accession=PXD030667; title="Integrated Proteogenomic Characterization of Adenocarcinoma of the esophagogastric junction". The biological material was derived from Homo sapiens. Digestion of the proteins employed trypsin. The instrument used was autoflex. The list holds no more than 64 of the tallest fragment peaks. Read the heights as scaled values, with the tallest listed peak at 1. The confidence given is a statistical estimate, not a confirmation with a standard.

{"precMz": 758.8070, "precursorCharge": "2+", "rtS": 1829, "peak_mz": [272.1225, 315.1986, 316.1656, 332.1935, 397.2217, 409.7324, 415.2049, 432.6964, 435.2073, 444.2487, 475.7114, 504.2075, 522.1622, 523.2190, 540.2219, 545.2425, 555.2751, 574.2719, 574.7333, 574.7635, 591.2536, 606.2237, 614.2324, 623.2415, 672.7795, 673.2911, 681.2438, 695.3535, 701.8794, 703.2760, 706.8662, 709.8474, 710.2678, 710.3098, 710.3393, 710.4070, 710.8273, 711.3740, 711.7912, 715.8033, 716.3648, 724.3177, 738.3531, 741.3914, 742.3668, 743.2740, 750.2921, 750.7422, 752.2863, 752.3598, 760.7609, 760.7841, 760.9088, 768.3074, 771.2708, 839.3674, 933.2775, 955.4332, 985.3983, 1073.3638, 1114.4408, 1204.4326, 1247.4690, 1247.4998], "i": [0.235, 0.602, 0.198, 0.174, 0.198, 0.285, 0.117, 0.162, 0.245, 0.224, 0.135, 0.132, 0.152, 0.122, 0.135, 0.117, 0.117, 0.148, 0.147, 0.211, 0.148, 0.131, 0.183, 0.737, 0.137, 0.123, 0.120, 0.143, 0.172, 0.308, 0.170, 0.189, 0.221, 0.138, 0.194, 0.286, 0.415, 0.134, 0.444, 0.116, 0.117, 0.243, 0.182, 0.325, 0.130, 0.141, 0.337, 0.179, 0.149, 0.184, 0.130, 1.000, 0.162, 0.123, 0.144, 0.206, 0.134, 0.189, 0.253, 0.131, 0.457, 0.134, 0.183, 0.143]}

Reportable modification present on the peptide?
Yes, this peptide has oxidation on M6 and phosphorylation on S8.

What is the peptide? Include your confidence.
{"DGVMEM[+15.9949]NS[+79.9663]IEPAK": 0.99}

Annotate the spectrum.
272.12 [b(3)] | 315.20 [y(3)] | 444.25 [y(4)] | 522.16 [MEM[+15.9949]N internal] | 614.23 [y(10)-H2O²⁺] | 623.24 [y(10)²⁺] | 672.78 [y(11)²⁺] | 724.32 [y(6)] | 750.29 [precursor-NH3²⁺] | 985.40 [y(8)] | 1073.36 [b(9)] | 1114.44 [y(9)]

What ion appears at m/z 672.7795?
The ion at m/z 672.7795 is y(11)²⁺, corresponding to the last 11 residues (VMEMNSIEPAK), charge 2+.

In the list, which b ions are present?
b3 and b9.

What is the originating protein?
Solute carrier family 2, facilitated glucose transporter member 3 (SLC2A3, P11169), residues 478 to 490.

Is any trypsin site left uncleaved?
Zero missed sites.